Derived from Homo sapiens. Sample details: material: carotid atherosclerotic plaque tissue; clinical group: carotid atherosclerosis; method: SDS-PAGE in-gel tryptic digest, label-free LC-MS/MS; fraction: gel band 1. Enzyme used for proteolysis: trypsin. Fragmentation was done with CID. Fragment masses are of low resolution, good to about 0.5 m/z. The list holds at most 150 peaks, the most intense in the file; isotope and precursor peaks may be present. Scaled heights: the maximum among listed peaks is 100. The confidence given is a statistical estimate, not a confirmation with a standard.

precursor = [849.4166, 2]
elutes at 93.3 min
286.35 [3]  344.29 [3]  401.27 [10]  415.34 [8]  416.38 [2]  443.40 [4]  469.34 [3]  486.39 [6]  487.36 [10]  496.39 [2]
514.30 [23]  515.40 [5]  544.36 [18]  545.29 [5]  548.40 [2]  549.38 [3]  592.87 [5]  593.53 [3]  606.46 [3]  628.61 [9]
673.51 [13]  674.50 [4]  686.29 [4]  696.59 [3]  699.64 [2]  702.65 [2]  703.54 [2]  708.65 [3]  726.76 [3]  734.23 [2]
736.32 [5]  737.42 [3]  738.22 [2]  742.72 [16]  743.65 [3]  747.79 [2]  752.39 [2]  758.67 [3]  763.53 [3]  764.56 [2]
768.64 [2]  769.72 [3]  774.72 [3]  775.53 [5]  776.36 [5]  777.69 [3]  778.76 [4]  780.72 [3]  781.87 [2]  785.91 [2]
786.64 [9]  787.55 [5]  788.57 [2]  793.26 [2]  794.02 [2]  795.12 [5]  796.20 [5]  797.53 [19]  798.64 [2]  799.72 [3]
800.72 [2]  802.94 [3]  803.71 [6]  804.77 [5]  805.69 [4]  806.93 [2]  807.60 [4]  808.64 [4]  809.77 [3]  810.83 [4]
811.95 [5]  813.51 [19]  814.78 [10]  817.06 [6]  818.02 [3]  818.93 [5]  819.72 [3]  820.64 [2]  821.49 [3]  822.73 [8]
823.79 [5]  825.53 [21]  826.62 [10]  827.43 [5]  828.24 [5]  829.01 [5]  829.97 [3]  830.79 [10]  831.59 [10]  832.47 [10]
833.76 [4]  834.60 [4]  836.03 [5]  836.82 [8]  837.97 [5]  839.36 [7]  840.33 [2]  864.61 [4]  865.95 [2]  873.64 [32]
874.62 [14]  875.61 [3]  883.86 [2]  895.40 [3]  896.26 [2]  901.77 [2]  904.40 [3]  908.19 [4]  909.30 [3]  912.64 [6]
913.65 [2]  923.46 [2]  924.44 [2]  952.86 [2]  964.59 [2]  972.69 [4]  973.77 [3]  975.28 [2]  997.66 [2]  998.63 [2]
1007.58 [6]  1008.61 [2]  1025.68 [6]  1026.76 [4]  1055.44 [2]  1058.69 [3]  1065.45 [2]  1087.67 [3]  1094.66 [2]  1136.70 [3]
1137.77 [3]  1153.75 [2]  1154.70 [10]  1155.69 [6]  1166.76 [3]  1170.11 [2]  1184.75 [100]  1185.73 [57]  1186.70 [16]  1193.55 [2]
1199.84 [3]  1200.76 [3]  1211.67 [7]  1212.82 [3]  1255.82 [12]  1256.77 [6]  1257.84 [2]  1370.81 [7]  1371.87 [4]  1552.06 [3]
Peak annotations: 415.34 is a4 | 443.40 is b4 | 469.34 is y4-H2O | 486.39 is a5 | 487.36 is y4 | 496.39 is b5-H2O | 514.30 is b5 | 515.40 is b5 13C | 544.36 is y5 | 545.29 is y5 13C | 628.61 is y12++ | 673.51 is y6 | 674.50 is y6 13C | 742.72 is y14++ | 786.64 is y7 | 787.55 is y7 13C | 797.53 is a8 | 807.60 is b8-H2O | 825.53 is b8 | 826.62 is b8 13C | 873.64 is y8 | 874.62 is y8 13C | 912.64 is b9 | 913.65 is b9 13C | 972.69 is y9 | 1025.68 is b10 | 1026.76 is b10 13C | 1087.67 is y10 | 1136.70 is b11-H2O | 1137.77 is b11-H2O 13C | 1154.70 is b11 | 1155.69 is b11 13C | 1184.75 is y11 | 1185.73 is y11 13C | 1211.67 is b12 | 1212.82 is b12 13C | 1255.82 is y12 | 1256.77 is y12 13C | 1370.81 is y13 | 1371.87 is y13 13C
Plausible peptides:
1. VDIDAPDVSIEGPD(cam)AK (70%)
Observed mass: 1696.819 Da